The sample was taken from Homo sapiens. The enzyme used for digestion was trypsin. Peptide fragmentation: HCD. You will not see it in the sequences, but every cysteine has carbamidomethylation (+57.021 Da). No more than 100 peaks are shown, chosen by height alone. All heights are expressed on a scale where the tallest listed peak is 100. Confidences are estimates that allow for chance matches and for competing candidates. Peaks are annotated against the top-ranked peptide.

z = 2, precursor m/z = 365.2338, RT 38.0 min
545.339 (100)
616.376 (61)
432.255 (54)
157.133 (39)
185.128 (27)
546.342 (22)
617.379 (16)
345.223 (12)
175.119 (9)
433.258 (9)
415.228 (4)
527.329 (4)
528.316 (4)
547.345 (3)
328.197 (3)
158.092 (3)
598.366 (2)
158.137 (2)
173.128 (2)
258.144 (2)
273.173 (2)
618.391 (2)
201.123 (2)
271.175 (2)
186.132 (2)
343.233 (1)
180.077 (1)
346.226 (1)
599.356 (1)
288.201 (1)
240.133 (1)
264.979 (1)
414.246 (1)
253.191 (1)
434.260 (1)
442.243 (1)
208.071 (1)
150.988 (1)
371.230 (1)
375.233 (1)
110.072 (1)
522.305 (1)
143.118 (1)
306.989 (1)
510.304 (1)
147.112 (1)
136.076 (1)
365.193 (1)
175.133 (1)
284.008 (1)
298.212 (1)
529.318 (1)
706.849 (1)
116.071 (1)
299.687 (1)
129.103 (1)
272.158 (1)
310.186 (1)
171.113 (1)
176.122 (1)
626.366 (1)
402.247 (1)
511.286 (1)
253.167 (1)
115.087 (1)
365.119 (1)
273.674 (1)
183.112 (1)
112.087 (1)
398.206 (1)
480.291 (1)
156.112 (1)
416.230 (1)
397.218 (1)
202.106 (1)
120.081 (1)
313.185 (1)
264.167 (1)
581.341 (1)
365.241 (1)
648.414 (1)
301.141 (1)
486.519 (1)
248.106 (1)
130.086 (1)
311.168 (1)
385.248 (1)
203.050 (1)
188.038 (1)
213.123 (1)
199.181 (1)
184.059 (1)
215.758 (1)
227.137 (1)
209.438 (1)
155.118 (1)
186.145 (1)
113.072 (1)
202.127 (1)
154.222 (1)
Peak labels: y1 +R 175.12 | y2 +L 288.20 | y3 +G 345.22 | y4 +S 432.26 | y5 +I 545.34 | y5^2+ 273.17 | y6 +A 616.38 | b2 +LA 185.13 | b3 +I 298.21 | b4 +S 385.25 | y1-NH3 158.09 | y2-NH3 271.18 | y3-NH3 328.20 | y4-H2O 414.25 | y4-NH3 415.23 | y5-H2O 527.33 | y5-NH3 528.32 | y5-H2O^2+ 264.17 | y6-H2O 598.37 | y6-H2O^2+ 299.69 | a2 157.13 | internal GL-CO 143.12 | internal GL 171.11 | internal IS-CO 173.13 | internal IS-H2O 183.11 | internal IS 201.12 | internal ISG-H2O 240.13 | internal ISG 258.14 | internal AIS 272.16 | internal ISGL 371.23 | imm. R-NH3 112.09 | a2 isotope 158.14 | y1 isotope 176.12 | b2 isotope 186.13 | internal IS isotope 202.13 | y5^2+ isotope 273.67 | y3 isotope 346.23 | y4-NH3 isotope 416.23 | y4 isotope 433.26 | y4 2nd isotope 434.26 | y5-NH3 isotope 529.32 | y5 isotope 546.34 | y5 2nd isotope 547.35 | y6 isotope 617.38
Proposed sequence: LAISGLR (probable, 95%)
Modified residues: none
Molecular formula: C32H60N10O9
Calculated monoisotopic mass: 728.4545 Da
Precursor mass error: -2.0 ppm
Intensity explained: 93%
Bonds covered: 6 of 6